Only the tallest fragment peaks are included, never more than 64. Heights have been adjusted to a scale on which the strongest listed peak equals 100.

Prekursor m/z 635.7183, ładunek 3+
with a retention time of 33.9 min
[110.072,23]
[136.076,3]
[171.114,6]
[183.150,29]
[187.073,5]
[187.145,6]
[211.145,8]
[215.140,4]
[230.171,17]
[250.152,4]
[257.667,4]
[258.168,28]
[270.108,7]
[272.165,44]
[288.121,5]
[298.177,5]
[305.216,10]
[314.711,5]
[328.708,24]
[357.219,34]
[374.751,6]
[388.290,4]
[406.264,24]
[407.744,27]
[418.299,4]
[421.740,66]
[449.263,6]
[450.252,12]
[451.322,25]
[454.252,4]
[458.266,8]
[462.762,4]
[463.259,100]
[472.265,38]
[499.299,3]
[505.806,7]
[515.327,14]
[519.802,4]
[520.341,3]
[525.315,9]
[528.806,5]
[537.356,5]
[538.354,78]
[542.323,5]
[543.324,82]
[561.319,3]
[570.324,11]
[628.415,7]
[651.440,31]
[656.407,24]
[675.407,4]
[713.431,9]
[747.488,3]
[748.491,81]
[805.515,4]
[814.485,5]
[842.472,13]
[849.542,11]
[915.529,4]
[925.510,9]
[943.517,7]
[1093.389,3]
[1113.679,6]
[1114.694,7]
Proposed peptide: (+304.21)-THLGETLTPLSK(+304.21)
Match confidence: almost certain, 99%
Other candidates: none
Modifications: a TMTpro tag on the N-terminus and a TMTpro tag on K12; Chemical formula: C73[13C]14H147N17[15N]4O25; Precursor mass error: +5.4 ppm; Source protein: Neurosecretory protein VGF (Vgf, Q0VGU4); Position in protein: 259-270; Observed mass: 1904.133 Da; Order not shown by the fragments: none
Marked peaks: 110.072 immonium H, 171.114 internal LG, 183.150 internal PL-CO, 187.073 internal GE, 187.145 internal TL-CO, 211.145 internal PL, 215.140 internal TL, 270.108 internal GET-H2O, 272.165 b2++, 288.121 internal GET, 298.177 internal PLS, 305.216 cleaved tag, 328.708 b3++, 357.219 b4++, 374.751 y4++, 406.264 b1, 421.740 b5++, 451.322 y1, 463.259 b6-H2O++, 472.265 b6++, 515.327 a2, 519.802 b7-H2O++, 520.341 y2-H2O, 525.315 b2-H2O, 528.806 b7++, 538.354 y2, 543.324 b2, 570.324 b8-H2O++, 628.415 a3, 651.440 y3, 656.407 b3, 713.431 b4, 748.491 y4, 842.472 b5, 849.542 y5, 915.529 a6, 925.510 b6-H2O, 943.517 b6

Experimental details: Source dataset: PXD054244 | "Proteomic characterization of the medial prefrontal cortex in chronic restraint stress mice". Sample: Mus musculus. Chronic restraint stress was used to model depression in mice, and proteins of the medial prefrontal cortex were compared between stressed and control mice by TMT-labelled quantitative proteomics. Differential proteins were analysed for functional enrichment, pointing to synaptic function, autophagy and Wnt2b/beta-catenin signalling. The sample: material: medial prefrontal cortex. Protease used: trypsin. MS used: Orbitrap Fusion Lumos.